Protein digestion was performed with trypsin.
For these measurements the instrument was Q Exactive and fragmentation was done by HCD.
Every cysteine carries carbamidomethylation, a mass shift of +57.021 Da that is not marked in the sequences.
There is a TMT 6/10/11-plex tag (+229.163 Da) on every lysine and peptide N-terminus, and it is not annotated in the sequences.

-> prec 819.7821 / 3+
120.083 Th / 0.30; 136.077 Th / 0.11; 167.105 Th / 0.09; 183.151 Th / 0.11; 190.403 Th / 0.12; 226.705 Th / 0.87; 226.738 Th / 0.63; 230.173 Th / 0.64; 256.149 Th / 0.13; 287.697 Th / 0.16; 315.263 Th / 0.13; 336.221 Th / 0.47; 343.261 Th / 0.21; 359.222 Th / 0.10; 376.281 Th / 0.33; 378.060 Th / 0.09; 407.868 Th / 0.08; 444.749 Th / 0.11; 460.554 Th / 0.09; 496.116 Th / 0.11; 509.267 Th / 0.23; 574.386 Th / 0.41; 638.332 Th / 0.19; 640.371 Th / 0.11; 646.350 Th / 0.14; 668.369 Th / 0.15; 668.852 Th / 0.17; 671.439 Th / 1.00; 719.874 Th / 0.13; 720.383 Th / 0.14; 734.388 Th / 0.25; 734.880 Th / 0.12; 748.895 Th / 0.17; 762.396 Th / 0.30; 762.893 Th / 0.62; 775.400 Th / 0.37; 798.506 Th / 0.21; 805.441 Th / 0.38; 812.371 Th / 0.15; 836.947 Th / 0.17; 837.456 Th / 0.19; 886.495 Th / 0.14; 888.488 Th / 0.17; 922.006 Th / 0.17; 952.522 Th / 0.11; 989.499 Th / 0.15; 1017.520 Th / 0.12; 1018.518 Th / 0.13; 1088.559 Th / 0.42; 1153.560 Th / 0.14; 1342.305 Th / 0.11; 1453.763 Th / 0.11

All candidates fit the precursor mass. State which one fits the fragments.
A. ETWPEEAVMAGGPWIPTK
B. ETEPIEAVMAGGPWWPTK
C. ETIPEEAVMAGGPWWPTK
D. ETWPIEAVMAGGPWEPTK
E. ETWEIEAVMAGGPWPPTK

Choice E (ETWEIEAVMAGGPWPPTK). The counts of b and y ions that match are 5 for A, 5 for B, 4 for C, 5 for D and 11 for E.

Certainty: almost certain
Fragment matches: intact tag (230.173), y3^2+ (287.697), y4^2+ (336.221), b1 (359.222), y1 (376.281), y3 (574.386), b3 (646.350), y4 (671.439), b4 (775.400), b5 (888.488), b6 (1017.520), b6 M+1 (1018.518), b7 (1088.559)